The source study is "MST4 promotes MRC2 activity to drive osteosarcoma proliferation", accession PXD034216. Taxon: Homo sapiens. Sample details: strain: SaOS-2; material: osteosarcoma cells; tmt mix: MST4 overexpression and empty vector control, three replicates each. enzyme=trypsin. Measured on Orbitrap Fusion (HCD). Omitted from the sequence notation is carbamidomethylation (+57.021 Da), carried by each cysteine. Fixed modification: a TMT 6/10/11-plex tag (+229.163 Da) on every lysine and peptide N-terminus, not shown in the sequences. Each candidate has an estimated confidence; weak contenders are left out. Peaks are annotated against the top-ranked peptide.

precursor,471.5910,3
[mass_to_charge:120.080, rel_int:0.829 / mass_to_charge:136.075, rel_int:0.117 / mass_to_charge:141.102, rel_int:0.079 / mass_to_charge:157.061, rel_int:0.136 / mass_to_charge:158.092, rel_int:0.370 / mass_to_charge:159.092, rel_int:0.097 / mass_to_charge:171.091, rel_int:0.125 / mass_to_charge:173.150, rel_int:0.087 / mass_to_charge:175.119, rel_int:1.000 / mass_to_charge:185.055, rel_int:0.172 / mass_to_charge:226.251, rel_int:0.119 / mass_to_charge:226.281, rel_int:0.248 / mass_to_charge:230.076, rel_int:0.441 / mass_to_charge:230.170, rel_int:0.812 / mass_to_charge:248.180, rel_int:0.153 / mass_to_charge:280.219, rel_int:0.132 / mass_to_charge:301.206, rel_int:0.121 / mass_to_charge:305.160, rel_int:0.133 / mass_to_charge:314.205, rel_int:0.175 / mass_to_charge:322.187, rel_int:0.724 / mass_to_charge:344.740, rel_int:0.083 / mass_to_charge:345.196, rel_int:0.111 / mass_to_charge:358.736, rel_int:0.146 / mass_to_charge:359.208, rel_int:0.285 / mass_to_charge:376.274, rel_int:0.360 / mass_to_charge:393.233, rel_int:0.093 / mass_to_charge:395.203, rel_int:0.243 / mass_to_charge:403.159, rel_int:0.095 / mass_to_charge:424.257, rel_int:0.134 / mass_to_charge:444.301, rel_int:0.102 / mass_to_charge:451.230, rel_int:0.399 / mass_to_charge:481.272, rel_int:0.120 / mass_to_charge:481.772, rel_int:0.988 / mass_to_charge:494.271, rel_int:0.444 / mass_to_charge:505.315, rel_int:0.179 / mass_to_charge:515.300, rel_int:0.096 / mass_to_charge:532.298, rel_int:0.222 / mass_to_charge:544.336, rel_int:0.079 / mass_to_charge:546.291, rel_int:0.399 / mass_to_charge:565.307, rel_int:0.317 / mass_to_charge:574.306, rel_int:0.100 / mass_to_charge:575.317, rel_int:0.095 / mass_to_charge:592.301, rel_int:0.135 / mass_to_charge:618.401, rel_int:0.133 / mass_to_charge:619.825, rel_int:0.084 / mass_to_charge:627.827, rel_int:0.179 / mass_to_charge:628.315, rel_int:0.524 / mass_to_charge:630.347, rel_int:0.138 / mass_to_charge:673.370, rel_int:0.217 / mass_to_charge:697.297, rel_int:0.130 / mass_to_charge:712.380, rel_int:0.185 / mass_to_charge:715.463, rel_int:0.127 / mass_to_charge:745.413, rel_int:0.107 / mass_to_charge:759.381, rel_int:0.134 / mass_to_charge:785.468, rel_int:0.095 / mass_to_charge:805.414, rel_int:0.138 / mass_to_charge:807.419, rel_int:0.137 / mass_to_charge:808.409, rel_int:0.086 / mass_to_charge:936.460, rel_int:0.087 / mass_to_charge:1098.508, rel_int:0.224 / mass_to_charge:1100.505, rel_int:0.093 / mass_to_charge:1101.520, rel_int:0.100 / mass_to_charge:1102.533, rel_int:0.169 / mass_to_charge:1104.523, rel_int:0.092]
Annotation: 120.080 immonium F; 158.092 y1-NH3; 175.119 y1; 230.170 tag ion; 305.160 y2-NH3; 322.187 y2; 358.736 b2²⁺; 424.257 b3²⁺; 451.230 y3; 481.772 b4²⁺; 546.291 b5²⁺; 619.825 b6²⁺; 697.297 y5
Putative peptide: KEMDEFR
ID confidence: 0.90
Mods: only the fixed ones | Explained intensity: 42% | Cleavages seen: 5 of 6 | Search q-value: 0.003 | Protein: Thyroid receptor-interacting protein 11 (TRIP11, Q15643) | Precursor neutral mass: 1411.751 Da | Order taken from the database: K1-E2